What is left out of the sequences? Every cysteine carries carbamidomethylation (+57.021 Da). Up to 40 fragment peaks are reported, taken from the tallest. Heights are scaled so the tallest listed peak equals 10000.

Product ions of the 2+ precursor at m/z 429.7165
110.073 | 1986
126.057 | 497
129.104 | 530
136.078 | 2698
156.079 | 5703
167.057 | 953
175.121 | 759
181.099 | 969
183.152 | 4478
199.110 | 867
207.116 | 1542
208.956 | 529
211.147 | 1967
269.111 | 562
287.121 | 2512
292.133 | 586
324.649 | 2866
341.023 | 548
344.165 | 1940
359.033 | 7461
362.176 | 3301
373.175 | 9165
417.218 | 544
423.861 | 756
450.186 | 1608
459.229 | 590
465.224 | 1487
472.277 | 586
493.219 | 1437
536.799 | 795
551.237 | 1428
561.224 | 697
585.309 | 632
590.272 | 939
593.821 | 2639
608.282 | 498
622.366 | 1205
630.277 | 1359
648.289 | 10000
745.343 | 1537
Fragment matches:
| m/z | ion |
|---|---|
| 156.079 | y1 +H |
| 287.121 | y2 +M |
| 450.186 | y3 +Y |
| 551.237 | y4 +T |
| 648.289 | y5 +P |
| 324.649 | y5++ |
| 745.343 | y6 +P |
| 373.175 | y6++ |
| 211.147 | b2 +LP |
| 269.111 | y2-H2O |
| 630.277 | y5-H2O |
| 183.152 | a2 |
| 181.099 | PT-H2O internal |
| 199.110 | PT internal |
| 344.165 | PTY-H2O internal |
| 362.176 | PTY internal |
| 459.229 | PPTY internal |
| 493.219 | PTYM internal |
| 590.272 | PPTYM internal |
| 110.073 | imm. H |
| 136.078 | imm. Y |
Putative peptide: LPPTYMH
Confidence in the match: firm, 99%
PTMs: none
Elemental formula: C40H59N9O10S
Precursor mass error: +9.2 ppm
Bond coverage: 6 of 6
Source protein: Regulatory-associated protein of mTOR (RPTOR, Q8N122)
Position in protein: 370-376
Taxon: Homo sapiens
Neutral mass: 857.418 Da
Stretches of unproven order: none

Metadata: Sample species: Homo sapiens. Fragmentation by HCD.